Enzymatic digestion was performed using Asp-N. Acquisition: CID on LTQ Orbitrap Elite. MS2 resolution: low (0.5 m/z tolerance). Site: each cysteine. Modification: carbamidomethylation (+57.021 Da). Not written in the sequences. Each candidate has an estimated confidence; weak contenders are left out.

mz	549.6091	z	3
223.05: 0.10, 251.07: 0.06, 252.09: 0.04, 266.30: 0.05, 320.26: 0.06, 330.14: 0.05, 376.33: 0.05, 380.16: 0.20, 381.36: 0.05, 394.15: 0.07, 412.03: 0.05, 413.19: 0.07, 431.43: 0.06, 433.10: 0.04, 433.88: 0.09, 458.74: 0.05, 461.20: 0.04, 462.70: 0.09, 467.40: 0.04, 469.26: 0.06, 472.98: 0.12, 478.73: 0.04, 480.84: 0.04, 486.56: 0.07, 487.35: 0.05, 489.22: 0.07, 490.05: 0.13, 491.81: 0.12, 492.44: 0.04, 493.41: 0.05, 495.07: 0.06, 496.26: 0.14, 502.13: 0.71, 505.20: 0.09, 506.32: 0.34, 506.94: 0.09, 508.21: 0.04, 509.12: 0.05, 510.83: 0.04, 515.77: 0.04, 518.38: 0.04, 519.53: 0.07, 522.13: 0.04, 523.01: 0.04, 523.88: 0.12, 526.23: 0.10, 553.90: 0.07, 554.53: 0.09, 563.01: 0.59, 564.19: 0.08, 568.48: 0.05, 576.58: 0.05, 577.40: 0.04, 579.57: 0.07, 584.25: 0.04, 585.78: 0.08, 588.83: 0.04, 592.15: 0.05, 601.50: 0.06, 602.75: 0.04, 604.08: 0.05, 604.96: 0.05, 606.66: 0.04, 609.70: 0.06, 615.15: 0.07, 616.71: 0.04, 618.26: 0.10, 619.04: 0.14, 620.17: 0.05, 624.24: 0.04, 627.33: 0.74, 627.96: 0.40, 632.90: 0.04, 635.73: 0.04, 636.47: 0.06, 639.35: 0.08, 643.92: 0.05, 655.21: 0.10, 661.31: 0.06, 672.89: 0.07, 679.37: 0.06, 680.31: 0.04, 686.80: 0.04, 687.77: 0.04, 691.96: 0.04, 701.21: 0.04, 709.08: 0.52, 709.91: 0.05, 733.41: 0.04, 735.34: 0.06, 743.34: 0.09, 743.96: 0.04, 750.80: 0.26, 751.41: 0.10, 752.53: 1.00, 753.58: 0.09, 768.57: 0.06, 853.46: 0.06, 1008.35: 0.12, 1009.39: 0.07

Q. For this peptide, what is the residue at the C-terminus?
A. Glutamine (Q)

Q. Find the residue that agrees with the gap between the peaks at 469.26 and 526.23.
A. Peak-to-peak difference 56.97; matches glycine (G), residue mass 57.02.

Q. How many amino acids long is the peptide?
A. Length: 14 residues.

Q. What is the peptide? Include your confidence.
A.
1) (ac)-TSYELSRELGGHKQ (0.99)

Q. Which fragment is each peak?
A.
- 462.70: y8++
- 469.26: y4+
- 472.98: y12+++
- 502.13: y13+++
- 505.20: b4-H2O+ or b8++
- 506.32: y9++
- 526.23: y5+
- 563.01: y10++
- 618.26: b11++ or b5-H2O+
- 627.33: y11++
- 639.35: y6+
- 709.08: y12++
- 743.34: y13-H2O++
- 750.80: b13++
- 752.53: y13++
- 1008.35: b8+
- 1009.39: b8+ isotope

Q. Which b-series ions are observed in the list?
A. b8 and b13.

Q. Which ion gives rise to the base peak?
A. The peak at m/z 752.53 is assigned to y13++, which represents the last 13 residues (SYELSRELGGHKQ), charge 2+.

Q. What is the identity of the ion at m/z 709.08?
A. m/z 709.08 corresponds to y12++, i.e. the last 12 residues (YELSRELGGHKQ), charge 2+.